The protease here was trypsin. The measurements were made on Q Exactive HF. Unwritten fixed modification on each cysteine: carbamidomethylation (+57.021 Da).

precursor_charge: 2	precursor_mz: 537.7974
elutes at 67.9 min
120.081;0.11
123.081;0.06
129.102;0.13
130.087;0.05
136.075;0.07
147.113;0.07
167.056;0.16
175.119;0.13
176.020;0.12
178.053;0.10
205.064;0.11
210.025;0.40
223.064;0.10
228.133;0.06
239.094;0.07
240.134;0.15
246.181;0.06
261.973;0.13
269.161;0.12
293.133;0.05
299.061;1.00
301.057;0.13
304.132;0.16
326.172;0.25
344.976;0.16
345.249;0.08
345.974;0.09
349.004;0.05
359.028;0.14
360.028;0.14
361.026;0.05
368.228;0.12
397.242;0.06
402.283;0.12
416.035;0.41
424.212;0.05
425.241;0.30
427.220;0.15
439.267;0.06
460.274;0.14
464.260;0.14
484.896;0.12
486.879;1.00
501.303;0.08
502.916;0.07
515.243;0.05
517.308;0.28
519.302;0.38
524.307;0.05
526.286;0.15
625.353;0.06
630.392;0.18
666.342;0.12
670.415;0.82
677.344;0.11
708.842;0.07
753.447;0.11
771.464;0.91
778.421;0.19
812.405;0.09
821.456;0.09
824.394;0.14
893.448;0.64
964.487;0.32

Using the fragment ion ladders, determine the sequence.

For the precursor at m/z 537.7974 in charge state 2+, the neutral mass is 1073.580 Da.

In the y series, reading runs from the C-terminus and begins at water plus a proton (19.018):
y1 147.113: +128.095 = K
y2 246.181: +99.068 = V
y3 345.249: +99.068 = V
y4 460.274: +115.025 = D
y6 670.415: +210.141 = a gap, perhaps L/I + P
y7 771.464: +101.049 = T
From the end of the y ladder to the whole peptide (MH+): 303.12 = a gap, perhaps M(+15.99) + R

Series: b; read from: N-terminus; start: a proton (1.007):
b2 205.064: +204.057 = a gap, perhaps G + M(+15.99)
b3 304.132: +99.068 = V

So far the sequence reads <204.057>VT<210.141>DVVK, with masses in place of the unread parts.

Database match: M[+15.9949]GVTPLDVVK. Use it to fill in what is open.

M[+15.9949]G accounts for the 204.057 gap (calc. 204.057).
PL accounts for the 210.141 gap (calc. 210.137).
Whole peptide: calculated 1073.579 Da, measured 1073.580.

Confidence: secure, 99%
Identified fragments:
129.10	y1-H2O
130.09	y1-NH3
147.11	y1
205.06	b2
240.13	b3-CH4SO
246.18	y2
304.13	b3
326.17	internal-PLD
345.25	y3
425.24	internal-PLDV
427.22	internal-TPLD
460.27	y4
524.31	internal-PLDVV
666.34	b7-CH4SO
670.42	y6
753.45	y7-H2O
771.46	y7